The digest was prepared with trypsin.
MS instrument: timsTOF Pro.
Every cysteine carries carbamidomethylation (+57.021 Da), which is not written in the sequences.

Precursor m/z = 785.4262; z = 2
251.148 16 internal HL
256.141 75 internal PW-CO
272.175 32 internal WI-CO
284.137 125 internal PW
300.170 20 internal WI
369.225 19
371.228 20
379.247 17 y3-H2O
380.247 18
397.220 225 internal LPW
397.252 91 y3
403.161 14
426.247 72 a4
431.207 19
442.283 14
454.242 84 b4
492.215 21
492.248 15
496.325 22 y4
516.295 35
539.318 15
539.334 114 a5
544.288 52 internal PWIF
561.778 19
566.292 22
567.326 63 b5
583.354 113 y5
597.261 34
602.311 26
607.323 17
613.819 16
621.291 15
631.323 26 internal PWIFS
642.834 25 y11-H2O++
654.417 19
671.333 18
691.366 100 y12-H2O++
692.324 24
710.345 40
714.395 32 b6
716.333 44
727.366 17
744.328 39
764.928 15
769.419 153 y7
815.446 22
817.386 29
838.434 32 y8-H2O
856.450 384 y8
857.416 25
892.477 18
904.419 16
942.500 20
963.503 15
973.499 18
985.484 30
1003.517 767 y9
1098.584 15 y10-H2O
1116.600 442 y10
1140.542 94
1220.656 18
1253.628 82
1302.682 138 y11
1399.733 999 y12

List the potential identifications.
GLPWIFSGESVHLK
Chance of being right: 0.99

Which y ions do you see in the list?
y3, y4, y5, y7, y8, y9, y10, y11 and y12.

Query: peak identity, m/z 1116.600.
The annotation at m/z 1116.600 is y10, which stands for the last 10 residues (IFSGESVHLK), charge 1+.